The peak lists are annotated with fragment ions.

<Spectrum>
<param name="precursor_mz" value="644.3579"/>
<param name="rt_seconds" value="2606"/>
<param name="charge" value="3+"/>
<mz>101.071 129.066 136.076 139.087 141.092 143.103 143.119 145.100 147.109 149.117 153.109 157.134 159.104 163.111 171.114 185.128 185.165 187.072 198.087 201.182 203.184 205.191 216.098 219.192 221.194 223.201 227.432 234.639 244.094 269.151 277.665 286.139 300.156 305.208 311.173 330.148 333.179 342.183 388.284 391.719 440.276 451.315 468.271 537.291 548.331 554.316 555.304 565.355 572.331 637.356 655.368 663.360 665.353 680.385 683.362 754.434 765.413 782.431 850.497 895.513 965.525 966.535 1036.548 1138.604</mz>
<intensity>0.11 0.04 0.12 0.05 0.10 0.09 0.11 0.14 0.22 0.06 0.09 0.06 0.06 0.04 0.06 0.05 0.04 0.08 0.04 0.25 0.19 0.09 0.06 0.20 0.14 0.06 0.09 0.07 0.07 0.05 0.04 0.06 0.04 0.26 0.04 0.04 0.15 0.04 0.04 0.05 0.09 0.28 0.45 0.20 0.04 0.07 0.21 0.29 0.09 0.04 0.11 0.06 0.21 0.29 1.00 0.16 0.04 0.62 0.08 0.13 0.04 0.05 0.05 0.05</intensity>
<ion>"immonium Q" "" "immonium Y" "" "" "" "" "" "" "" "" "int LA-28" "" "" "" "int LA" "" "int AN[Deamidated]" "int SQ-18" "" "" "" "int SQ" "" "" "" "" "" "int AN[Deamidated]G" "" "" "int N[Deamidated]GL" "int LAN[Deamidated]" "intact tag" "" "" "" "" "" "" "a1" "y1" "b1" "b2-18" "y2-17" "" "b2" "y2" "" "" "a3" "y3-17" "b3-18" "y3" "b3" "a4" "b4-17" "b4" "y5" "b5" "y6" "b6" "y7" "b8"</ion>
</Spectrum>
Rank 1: [iTRAQ8plex]-YSQVLAN[Deamidated]GLDNK[iTRAQ8plex]
Probability correct: 0.99
Next best: nothing close
Modified residues: an iTRAQ 8-plex tag on the N-terminus, deamidation on N7 and an iTRAQ 8-plex tag on K12
Mass error: -5.3 ppm
Intensity explained: 66%
Cleavages seen: 11 of 11
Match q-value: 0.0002
Measured neutral mass: 1930.052 Da

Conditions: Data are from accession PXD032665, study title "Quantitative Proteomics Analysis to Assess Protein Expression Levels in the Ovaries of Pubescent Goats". The sample derives from Capra hircus. Sample details: strain: Anhui white goat; material: ovary; itraq mix: prepubertal and pubertal ovaries. Cleaved with trypsin. Tandem mass spectra were obtained on Q Exactive HF.